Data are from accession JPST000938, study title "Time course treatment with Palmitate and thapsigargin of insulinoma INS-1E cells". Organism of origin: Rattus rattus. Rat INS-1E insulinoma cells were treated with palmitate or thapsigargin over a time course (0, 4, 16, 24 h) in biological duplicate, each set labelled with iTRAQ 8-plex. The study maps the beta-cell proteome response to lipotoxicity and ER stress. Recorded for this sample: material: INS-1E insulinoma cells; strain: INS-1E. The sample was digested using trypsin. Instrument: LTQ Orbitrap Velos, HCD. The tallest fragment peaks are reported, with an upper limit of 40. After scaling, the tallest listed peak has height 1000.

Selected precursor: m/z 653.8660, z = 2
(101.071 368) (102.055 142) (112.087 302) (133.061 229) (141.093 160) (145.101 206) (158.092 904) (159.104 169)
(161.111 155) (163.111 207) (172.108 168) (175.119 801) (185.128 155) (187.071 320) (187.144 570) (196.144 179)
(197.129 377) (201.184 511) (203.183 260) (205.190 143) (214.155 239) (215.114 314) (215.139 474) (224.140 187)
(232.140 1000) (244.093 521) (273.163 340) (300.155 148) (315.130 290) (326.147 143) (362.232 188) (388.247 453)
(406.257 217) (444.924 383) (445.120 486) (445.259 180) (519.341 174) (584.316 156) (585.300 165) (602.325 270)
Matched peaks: 175.119 -> y1 +R | 232.140 -> y2 +G | 602.325 -> y5 +QLE | 406.257 -> b1 +[+304.2054]-T | 519.341 -> b2 +L | 158.092 -> y1-NH3 | 215.114 -> y2-NH3 | 584.316 -> y5-H2O | 585.300 -> y5-NH3 | 300.155 -> int LAD | 315.130 -> int ADQ | 101.071 -> imm(Q) | 102.055 -> imm(E) | 112.087 -> imm(R-NH3)
Proposed sequence: [+304.2054]-TLADQLEGR
Match confidence: 99%
Mods: an iTRAQ 8-plex tag on the N-terminus | Error: -1.6 ppm | Intensity explained: 41% | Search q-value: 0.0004 | Precursor neutral mass: 1305.717 Da | Stretches of unproven order: A3-D4, Q5-E7